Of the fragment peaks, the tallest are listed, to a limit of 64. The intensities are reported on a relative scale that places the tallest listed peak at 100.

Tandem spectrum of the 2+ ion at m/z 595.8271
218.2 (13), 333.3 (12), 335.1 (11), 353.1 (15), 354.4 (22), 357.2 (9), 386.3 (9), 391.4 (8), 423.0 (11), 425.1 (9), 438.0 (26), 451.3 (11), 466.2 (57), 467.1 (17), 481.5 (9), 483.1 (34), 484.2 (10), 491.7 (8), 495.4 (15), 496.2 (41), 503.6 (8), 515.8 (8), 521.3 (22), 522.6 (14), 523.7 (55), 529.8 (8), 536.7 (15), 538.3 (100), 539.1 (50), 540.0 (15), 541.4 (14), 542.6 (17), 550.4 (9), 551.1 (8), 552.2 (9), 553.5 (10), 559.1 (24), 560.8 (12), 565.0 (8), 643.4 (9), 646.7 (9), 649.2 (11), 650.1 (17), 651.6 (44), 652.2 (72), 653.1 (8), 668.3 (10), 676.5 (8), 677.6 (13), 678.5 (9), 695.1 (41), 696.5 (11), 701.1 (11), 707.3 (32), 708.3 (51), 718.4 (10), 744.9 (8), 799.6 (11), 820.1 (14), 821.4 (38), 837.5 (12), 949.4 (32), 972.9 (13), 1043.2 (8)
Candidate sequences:
1) (cam)-SPQLLVYDAK - possible, 55%
Peak assignments: y2 218.2, y3 333.3, b3-NH3 353.1, b4-NH3 or y8-H2O^2 466.2, b4 483.1, b4 isotope 484.2, y4 496.2, y9^2 523.7, b6 695.1, y6 708.3, y7 821.4, y8 949.4

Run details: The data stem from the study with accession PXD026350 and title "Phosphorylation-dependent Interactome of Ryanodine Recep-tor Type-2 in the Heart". The origin of the sample is Mus musculus. The study maps proteins that bind the cardiac ryanodine receptor RyR2 in mouse ventricles and asks how phosphorylation at serine 2814 changes these interactions. Wild-type ventricular lysates were pulled down with anti-RyR2 antibody, IgG isotype control or beads only. Parallel anti-RyR2 pull-downs were done from wild-type, S2814A (non-phosphorylatable) and S2814D (phosphomimetic) knock-in mice. The sample: material: heart ventricle lysate. Digestion protease: trypsin. Instrument: LTQ Orbitrap Discovery; fragmentation: CID. MS2 resolution: low (0.5 m/z tolerance).